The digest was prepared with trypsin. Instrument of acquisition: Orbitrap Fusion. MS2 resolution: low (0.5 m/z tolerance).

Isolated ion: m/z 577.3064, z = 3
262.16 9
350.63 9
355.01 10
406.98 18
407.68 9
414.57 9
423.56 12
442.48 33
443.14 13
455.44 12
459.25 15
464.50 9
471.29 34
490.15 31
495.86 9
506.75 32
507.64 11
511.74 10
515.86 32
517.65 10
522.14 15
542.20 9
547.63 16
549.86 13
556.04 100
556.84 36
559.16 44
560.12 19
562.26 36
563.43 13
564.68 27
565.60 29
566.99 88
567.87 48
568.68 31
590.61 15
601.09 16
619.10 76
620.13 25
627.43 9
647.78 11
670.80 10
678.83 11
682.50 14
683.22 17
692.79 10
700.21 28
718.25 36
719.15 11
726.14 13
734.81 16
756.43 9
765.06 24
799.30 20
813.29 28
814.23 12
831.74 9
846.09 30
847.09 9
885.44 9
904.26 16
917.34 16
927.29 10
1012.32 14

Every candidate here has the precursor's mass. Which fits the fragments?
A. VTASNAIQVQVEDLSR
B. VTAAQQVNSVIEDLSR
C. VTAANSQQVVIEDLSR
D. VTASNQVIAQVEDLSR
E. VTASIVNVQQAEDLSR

The answer is D, VTASNQVIAQVEDLSR. Number of matched b and y ions: 8 for A, 6 for B, 5 for C, 15 for D and 4 for E.

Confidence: 99%
Matched peaks:
y2+ 262.16
y7++ 423.56
b9++ 442.48
y8++ 459.25
y4+ 490.15
b10++ 506.75
y9++ 515.86
b11++ 556.04
b6+ or y5-H2O+ 601.09
y5+ 619.10
y5+ iso1 620.13
b7-NH3+ 683.22
b7+ 700.21
y6+ 718.25
y6+ iso1 719.15
b14++ 734.81
b8+ 813.29
b8+ iso1 814.23
y8+ 917.34
b10+ 1012.32